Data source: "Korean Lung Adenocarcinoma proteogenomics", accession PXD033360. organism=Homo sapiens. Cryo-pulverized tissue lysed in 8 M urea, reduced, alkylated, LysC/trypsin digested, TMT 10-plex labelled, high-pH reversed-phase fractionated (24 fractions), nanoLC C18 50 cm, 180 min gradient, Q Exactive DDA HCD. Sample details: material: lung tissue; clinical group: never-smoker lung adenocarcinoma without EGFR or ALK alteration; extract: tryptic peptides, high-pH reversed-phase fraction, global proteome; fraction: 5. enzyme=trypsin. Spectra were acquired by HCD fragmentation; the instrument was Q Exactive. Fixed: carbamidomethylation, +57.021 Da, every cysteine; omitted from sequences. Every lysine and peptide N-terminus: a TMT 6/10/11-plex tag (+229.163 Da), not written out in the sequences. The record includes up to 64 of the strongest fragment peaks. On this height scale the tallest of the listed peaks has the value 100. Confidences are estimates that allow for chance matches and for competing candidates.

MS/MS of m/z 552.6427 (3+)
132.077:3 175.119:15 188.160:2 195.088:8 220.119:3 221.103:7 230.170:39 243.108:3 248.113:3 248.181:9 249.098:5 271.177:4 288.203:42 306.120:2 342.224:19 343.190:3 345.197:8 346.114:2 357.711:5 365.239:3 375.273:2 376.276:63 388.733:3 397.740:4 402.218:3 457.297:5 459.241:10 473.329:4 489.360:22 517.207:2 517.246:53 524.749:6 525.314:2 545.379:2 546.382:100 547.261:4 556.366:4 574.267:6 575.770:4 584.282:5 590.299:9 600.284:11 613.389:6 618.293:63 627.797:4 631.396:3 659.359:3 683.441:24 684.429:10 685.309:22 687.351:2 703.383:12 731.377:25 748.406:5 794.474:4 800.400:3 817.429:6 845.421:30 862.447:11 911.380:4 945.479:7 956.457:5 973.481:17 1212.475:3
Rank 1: DGDTLNQHGIK, 99%
Formula: C65[13C]8H120N18[15N]2O23
Calculated mass: 1654.9044 Da
Precursor error: +1.1 ppm
Matched intensity: 71%
Cleavages seen: 10 of 10
Source protein: Ubiquilin-4 (UBQLN4, Q9NRR5)
Residues the ladder does not order: none
Peak annotations:
132.077 3 ?
175.119 15 ?
188.160 2 ?
195.088 8 internal HG
220.119 3 ?
221.103 7 ?
230.170 39 intact tag
243.108 3 internal NQ
248.113 3 ?
248.181 9 ?
249.098 5 ?
271.177 4 ?
288.203 42 ?
306.120 2 ?
342.224 19 y4 2+
343.190 3 ?
345.197 8 b1
346.114 2 ?
357.711 5 ?
365.239 3 ?
375.273 2 ?
376.276 63 y1
388.733 3 ?
397.740 4 y5-NH3 2+
402.218 3 b2
457.297 5 ?
459.241 10 ?
473.329 4 ?
489.360 22 y2
517.207 2 ?
517.246 53 b3
524.749 6 ?
525.314 2 ?
545.379 2 ?
546.382 100 y3
547.261 4 b8-NH3 2+
556.366 4 ?
574.267 6 ?
575.770 4 b9-NH3 2+
584.282 5 b9 2+
590.299 9 a4
600.284 11 b4-H2O
613.389 6 ?
618.293 63 b4
627.797 4 ?
631.396 3 ?
659.359 3 ?
683.441 24 y4
684.429 10 ?
685.309 22 ?
687.351 2 ?
703.383 12 a5
731.377 25 b5
748.406 5 ?
794.474 4 y5-NH3
800.400 3 ?
817.429 6 a6
845.421 30 b6
862.447 11 ?
911.380 4 ?
945.479 7 a7
956.457 5 b7-NH3
973.481 17 b7
1212.475 3 ?